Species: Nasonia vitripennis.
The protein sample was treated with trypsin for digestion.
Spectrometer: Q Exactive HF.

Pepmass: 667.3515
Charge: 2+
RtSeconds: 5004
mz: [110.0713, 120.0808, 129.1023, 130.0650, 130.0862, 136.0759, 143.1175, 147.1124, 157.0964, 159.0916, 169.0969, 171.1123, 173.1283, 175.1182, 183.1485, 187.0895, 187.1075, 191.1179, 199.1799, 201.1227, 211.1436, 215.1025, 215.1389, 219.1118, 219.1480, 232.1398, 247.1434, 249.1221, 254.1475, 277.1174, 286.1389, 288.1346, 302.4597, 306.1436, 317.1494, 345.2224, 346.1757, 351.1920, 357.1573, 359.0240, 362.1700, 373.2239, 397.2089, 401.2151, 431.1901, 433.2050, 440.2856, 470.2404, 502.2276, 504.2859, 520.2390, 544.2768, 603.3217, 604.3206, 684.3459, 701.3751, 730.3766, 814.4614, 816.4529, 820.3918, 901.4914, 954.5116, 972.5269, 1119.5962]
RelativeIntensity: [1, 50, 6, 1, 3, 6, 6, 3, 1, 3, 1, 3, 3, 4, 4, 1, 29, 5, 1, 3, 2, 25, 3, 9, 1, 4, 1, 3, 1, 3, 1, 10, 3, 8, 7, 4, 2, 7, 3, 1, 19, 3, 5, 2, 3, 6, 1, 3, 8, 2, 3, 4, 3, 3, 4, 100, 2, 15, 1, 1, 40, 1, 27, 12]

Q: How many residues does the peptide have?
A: Residues: 12.

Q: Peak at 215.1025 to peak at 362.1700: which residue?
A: It works out to 147.0675, which fits phenylalanine (F) (residue mass 147.0684).

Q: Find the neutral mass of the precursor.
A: Neutral mass: 1332.688 Da; formula: (m/z − 1.00728) × 2.

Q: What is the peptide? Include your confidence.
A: DVFASLPC[Carbamidomethyl]VLGR
Confidence: confident

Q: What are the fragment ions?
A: 175.1182 -> y1, 232.1398 -> y2, 345.2224 -> y3, 604.3206 -> y5, 701.3751 -> y6, 351.1920 -> y6++, 814.4614 -> y7, 901.4914 -> y8, 972.5269 -> y9, 1119.5962 -> y10, 215.1025 -> b2, 362.1700 -> b3, 433.2050 -> b4, 520.2390 -> b5, 730.3766 -> b7, 684.3459 -> y6-NH3, 954.5116 -> y9-H2O, 502.2276 -> b5-H2O, 187.1075 -> a2, 143.1175 -> internal LG-CO, 171.1123 -> internal LG, 173.1283 -> internal SL-CO, 183.1485 -> internal LP-CO, 191.1179 -> internal FA-CO, 201.1227 -> internal SL, 211.1436 -> internal LP, 219.1118 -> internal FA, 219.1480 -> internal VF-CO, 247.1434 -> internal VF, 288.1346 -> internal FAS-H2O, 306.1436 -> internal FAS, 357.1573 -> internal PC[Carbamidomethyl]V, 470.2404 -> internal LPC[Carbamidomethyl]V, 120.0808 -> imm(F)

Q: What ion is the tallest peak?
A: m/z 701.3751 represents y6, namely the last 6 residues (PCVLGR), charge 1+.

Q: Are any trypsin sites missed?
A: No missed cleavages.

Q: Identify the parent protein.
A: Uncharacterized protein (A0A7M7R1K7), residues 303 to 314; it is shared, with other genes numbering 2.

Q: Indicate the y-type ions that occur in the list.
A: y1, y2, y3, y5, y6, y7, y8, y9 and y10.